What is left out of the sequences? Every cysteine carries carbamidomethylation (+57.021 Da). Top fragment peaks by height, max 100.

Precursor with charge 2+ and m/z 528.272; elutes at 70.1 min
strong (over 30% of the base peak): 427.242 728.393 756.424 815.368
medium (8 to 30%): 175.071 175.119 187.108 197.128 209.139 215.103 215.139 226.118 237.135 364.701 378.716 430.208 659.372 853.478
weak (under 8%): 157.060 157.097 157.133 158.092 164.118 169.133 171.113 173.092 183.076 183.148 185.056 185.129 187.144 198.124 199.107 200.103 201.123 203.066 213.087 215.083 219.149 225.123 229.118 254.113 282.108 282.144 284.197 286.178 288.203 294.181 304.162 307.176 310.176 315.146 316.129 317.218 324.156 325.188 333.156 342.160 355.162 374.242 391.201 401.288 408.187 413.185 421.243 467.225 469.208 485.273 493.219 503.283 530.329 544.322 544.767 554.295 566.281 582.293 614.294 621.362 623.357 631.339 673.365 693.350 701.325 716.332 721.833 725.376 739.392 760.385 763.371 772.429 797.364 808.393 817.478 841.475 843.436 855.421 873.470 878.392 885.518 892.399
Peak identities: y7^2+ at 427.242 | y6 at 756.424 | y6^2+ at 378.716 | y7 at 853.478 | y1 at 175.119 | a2 at 175.071 | y5 at 659.372 | y4 at 530.329 | b2 at 203.066 | b3-H2O at 282.108 | internal-SPP at 282.144 | internal-PPEEI at 566.281 | b2-H2O at 185.056 | internal-PPE at 324.156 | y6-NH3 at 739.392 | y1-NH3 at 158.092 | y3 at 401.288 | y2 at 288.203
Candidates, best first:
#1 DSPPEEIIR, 99%
Mods: none
Share of listed intensity explained: 39%
Protein's organism: Aquifex aeolicus
Precursor neutral mass: 1054.529 Da
Stretches of unproven order: D1-S2

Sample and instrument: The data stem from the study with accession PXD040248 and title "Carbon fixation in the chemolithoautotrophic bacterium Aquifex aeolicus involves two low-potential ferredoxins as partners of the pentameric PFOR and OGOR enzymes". The material is from Aquifex aeolicus. Conditions of this sample: strain: VF5; material: cells; medium: SME mineral medium with thiosulfate under H2/CO2; time: late exponential phase; extract: total protein extract (5% SDS), S-Trap digestion. Digestion enzyme: trypsin. Run on Q Exactive, fragmented with HCD.